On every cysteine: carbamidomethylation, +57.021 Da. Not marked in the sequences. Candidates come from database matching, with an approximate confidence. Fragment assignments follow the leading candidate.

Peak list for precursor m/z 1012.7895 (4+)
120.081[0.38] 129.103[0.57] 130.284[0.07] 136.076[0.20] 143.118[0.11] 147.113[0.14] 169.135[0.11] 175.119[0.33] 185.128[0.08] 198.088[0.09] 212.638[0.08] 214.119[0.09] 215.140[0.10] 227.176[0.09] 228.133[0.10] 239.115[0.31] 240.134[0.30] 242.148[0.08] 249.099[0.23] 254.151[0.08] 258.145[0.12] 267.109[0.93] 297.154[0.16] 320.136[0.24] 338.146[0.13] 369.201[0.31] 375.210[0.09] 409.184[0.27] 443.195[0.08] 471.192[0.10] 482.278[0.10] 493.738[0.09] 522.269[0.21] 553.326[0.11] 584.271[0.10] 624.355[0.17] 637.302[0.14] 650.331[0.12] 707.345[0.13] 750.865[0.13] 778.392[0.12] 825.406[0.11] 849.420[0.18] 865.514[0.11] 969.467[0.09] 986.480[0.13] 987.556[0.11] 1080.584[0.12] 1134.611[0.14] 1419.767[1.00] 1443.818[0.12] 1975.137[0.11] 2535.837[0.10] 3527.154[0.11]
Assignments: 175.119 [y1] | 369.201 [y3] | 482.278 [y4] | 553.326 [y5] | 624.355 [y6] | 865.514 [y8] | 1080.584 [y10] | 1419.767 [y13] | 987.556 [y18++] | 267.109 [b2] | 338.146 [b3] | 409.184 [b4] | 522.269 [b5] | 650.331 [b7] | 707.345 [b8] | 778.392 [b9] | 849.420 [b10] | 986.480 [b11] | 493.738 [b11++] | 637.302 [b14++] | 750.865 [b16++] | 249.099 [b2-H2O] | 320.136 [b3-H2O] | 239.115 [a2] | 185.128 [internal AL] | 214.119 [internal VN] | 215.140 [internal TI] | 227.176 [internal IL] | 228.133 [internal LN] | 240.134 [internal EK-H2O] | 242.148 [internal QI] | 258.145 [internal EK] | 120.081 [Imm-F]
Best match: HEAALGAGAAHSEALNFIVNTILAEKPELSQQIAAIGHR 0.99
Mods: none; Backbone bonds with an ion: 20 of 38; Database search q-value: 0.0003; Source protein: Acetate kinase (ackA, B4EZD9); Taxon: Proteus mirabilis; Stretches of unproven order: H1-E2, G6-A7, S12-A14, L15-N16, F17-T21, I22-K26, P27-L29, S30-Q31, Q32-I33, G37-H38

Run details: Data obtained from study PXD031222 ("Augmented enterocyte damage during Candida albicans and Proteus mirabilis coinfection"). The study's record names Candida albicans and Proteus mirabilis HI4320. Conditions of this sample: strain: HI4320; medium: KBM cell culture medium; treatment: none (unconditioned medium); time: 5 h. enzyme=trypsin. Instrument: Q Exactive HF.